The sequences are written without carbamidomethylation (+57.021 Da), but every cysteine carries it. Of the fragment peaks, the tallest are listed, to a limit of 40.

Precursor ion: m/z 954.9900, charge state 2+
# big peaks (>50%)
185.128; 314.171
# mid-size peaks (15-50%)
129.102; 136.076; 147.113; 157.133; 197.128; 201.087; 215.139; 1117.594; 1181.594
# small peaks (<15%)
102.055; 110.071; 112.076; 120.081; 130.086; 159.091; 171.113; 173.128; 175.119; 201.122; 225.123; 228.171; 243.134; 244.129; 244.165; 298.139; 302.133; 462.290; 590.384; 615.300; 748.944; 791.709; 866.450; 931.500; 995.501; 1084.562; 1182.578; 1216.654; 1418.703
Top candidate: LAEISDVWEEM[Oxidation]KTTLK
Probability: 99%
Mods: oxidation on M11 | Molecular formula: C84H137N19O29S | Theoretical neutral mass: 1907.9550 Da | Share of listed intensity explained: 74% | Bonds covered: 8 of 15 | Protein's organism: Homo sapiens | Observed mass: 1907.965 Da | Order taken from the database: L1-A2, I4-V7, E10-M11, T13-L15
Ion assignments:
102.055: immonium E
129.102: y1-H2O
130.086: y1-NH3
147.113: y1
157.133: a2
159.091: immonium W
173.128: internal IS-CO
185.128: b2
197.128: internal TL-H2O
201.087: internal AE
201.122: internal IS
215.139: internal TL
225.123: internal EI-H2O
243.134: internal EI
302.133: internal SDV
314.171: b3
462.290: y4
590.384: y5
866.450: y7
931.500: y8-CH4SO
995.501: y8
1181.594: y9
1216.654: y10-CH4SO
1418.703: y12-CH4SO

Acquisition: In terms of species, the sample is from Homo sapiens. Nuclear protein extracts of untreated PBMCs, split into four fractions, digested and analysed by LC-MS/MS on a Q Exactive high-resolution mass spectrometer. Sample details: material: peripheral blood mononuclear cells; treatment: untreated control; extract: nuclear proteins; method: Q Exactive LC-MS/MS. The proteins were cleaved with trypsin. How were the ions fragmented? By HCD.